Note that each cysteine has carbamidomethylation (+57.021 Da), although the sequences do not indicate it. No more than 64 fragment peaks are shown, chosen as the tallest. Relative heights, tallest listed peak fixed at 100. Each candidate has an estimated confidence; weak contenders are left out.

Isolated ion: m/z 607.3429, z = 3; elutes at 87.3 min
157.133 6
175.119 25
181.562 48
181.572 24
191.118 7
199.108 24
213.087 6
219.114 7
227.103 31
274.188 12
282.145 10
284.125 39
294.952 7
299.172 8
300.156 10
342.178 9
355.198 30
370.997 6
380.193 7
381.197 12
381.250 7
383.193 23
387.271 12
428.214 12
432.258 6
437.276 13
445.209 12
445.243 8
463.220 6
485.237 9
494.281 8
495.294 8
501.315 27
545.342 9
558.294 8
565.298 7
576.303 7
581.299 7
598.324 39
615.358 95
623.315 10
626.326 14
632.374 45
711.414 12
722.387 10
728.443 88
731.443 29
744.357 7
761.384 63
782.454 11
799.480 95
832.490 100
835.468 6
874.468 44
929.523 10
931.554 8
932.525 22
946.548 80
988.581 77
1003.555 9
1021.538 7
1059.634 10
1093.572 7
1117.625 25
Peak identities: y(1) = 175.119; int(FA-CO) = 191.118; int(FA) = 219.114; y(2) = 274.188; b(3)-NH3 = 282.145; b(3) = 299.172; int(EK[+42.0106]) = 300.156; int(LNN) = 342.178; b(6)²⁺ = 381.197; y(3) = 387.271; b(4) = 428.214; int(EK[+42.0106]Y-H2O) = 445.209; int(EK[+42.0106]Y) = 463.220; int(GQEK[+42.0106]) = 485.237; y(4) = 501.315; int(EK[+42.0106]YL) = 576.303; b(5)-NH3 = 581.299; b(5) = 598.324; y(5) = 615.358; y(6)-NH3 = 711.414; y(6) = 728.443; b(6)-NH3 = 744.357; b(6) = 761.384; y(7)-NH3 = 782.454; y(7) = 799.480; b(7) = 874.468; y(8)-NH3 = 929.523; y(8) = 946.548; b(8) = 1021.538; y(9) = 1059.634
Candidate peptides:
- LGQEK[+42.0106]YLFALNNLVR: 99%
Chemical formula: C84H134N22O23 | Calculated mass: 1818.9992 Da | Precursor error: +4.2 ppm | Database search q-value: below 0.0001 | Taxon: Saccharomyces cerevisiae | Order not shown by the fragments: L1-Q3

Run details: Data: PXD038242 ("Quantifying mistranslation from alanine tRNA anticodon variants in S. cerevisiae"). Origin (species): Saccharomyces cerevisiae. Sample conditions: material: cells; medium: medium lacking leucine and uracil. Proteolysis: trypsin. The peptide ions were fragmented by HCD; the mass spectrometer was Orbitrap Eclipse.